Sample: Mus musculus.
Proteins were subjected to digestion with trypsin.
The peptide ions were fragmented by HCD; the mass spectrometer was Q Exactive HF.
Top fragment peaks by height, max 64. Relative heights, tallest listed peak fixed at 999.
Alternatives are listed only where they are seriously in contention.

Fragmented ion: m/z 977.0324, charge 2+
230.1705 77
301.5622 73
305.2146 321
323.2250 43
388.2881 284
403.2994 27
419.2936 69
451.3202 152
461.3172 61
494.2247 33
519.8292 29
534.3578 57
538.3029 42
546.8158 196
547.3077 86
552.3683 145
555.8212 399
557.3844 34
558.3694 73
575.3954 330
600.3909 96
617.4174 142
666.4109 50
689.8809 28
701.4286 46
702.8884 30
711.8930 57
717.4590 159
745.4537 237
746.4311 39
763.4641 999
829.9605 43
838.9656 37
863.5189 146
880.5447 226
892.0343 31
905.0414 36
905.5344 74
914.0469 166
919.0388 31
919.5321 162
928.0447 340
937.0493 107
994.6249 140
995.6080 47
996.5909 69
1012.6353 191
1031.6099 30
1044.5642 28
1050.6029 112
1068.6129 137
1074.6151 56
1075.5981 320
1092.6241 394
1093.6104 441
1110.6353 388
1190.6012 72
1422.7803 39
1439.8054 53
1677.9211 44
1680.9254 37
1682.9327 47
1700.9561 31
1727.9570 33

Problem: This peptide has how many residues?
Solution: Length: 11 residues.

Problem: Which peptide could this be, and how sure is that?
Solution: (+304.21)-RRPPS(+79.97)PDPNTK(+304.21)
Match probability: 0.99
Other contenders: nothing close

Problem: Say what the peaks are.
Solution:
305.2146 whole tag
451.3202 y1
461.3172 b1
534.3578 y2-H2O
546.8158 b7-H3PO4²⁺
552.3683 y2
600.3909 b2-NH3
617.4174 b2
666.4109 y3
702.8884 b10-H3PO4²⁺
745.4537 y4-H2O
746.4311 y4-NH3
763.4641 y4
880.5447 b5-H3PO4
928.0447 parent-H3PO4²⁺
1044.5642 y7-H3PO4
1092.6241 b7-H3PO4
1190.6012 b7

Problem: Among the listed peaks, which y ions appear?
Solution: y1, y2, y3 and y4.